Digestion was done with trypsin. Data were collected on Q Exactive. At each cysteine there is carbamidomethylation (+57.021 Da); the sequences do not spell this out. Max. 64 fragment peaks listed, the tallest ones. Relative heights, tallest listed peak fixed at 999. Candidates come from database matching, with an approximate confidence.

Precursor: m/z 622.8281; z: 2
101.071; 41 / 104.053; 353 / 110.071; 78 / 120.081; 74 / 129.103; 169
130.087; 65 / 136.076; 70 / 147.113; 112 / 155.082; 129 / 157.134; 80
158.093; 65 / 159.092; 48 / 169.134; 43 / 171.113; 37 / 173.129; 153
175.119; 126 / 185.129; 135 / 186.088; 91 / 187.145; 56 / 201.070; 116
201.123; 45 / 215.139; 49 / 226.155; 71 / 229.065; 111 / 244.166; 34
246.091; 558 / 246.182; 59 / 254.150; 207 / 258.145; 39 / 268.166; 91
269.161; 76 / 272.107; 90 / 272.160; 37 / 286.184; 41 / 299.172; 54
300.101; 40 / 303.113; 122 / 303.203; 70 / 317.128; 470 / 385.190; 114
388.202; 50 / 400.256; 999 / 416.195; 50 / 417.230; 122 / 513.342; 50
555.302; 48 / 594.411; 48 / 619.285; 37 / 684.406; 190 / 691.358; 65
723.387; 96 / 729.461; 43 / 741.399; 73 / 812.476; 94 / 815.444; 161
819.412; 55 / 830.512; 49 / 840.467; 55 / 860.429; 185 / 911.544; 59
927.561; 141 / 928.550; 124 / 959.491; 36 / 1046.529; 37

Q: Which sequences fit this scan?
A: MNALMGNIPGVK
Match confidence: 0.99

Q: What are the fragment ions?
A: immonium M 104.053, y1-H2O 129.103, y1-NH3 130.087, y1 147.113, internal-PG 155.082, internal-AL-CO 157.134, internal-NA-CO 158.093, internal-AL 185.129, internal-NA 186.088, b2-NH3 229.065, b2 246.091, y2 246.182, internal-PGV 254.150, internal-IPG 268.166, internal-NAL 299.172, b3-NH3 300.101, internal-MGN 303.113, y3 303.203, b3 317.128, y4 400.256, internal-LMGN 416.195, y5 513.342, y7 684.406, y8 815.444

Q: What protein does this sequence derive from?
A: Small ribosomal subunit protein uS14m (mrp2, Q7SF85), residues 98 to 109.